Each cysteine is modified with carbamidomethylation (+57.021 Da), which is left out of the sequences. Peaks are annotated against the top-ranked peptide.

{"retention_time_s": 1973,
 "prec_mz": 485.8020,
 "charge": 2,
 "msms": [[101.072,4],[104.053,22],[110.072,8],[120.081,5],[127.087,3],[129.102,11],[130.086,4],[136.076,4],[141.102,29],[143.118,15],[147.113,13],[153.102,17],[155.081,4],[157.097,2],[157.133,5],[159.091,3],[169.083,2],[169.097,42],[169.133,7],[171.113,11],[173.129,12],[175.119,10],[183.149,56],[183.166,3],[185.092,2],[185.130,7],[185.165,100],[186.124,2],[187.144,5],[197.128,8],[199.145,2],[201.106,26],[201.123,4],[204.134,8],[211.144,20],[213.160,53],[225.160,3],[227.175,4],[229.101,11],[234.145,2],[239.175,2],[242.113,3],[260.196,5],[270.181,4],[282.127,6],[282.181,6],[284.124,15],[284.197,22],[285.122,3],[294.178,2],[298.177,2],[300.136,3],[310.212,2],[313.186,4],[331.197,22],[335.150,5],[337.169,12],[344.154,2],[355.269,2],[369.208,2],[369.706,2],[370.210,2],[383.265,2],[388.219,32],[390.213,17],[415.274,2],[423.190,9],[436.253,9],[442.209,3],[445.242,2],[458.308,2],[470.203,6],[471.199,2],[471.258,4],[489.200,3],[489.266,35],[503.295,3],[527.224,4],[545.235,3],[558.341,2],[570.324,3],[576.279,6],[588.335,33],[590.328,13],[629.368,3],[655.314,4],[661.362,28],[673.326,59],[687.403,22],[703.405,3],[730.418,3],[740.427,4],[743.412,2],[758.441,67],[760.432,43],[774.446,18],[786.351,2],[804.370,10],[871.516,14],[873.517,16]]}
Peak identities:
147.113 → y1 +K
234.145 → y2 +S
331.197 → y3 +P
388.219 → y4 +G
489.266 → y5 +T
588.335 → y6 +V
687.403 → y7 +V
758.441 → y8 +A
871.516 → y9 +L
213.160 → b2 +VL
284.197 → b3 +A
383.265 → b4 +V
129.102 → y1-H2O
130.086 → y1-NH3
313.186 → y3-H2O
370.210 → y4-H2O
471.258 → y5-H2O
570.324 → y6-H2O
740.427 → y8-H2O
185.165 → a2
355.269 → a4
242.113 → int(GPS)
270.181 → int(AVV)
Call: VLAVVTGPSK (prob. 0.99)
PTMs: none | Monoisotopic mass: 969.5859 Da | Cleavages seen: 9 of 9 | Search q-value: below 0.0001 | Protein: Uncharacterized protein (CHLRE_01g025400v5, A0A2K3E6E5) | Protein positions: 2014-2023 | Protein's organism: Chlamydomonas reinhardtii | Measured neutral mass: 969.589 Da
Probably co-isolated: APMPGEWGK, 2+, precursor 486.74. Ions: b2 169.097, y2 204.134, b3 300.136, y3 390.213, y5 576.279, y6 673.326, y7 804.370

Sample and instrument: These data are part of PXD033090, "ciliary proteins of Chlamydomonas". Biological source: Chlamydomonas reinhardtii. The study asks how different transition zone proteins control the protein composition of cilia in Chlamydomonas reinhardtii. Cilia were isolated from wild type and three transition zone mutants (tctn1, cep290, nphp4) and profiled by label-free proteomics. Proteins were proteolysed with trypsin. Spectra were recorded on Q Exactive HF using HCD fragmentation.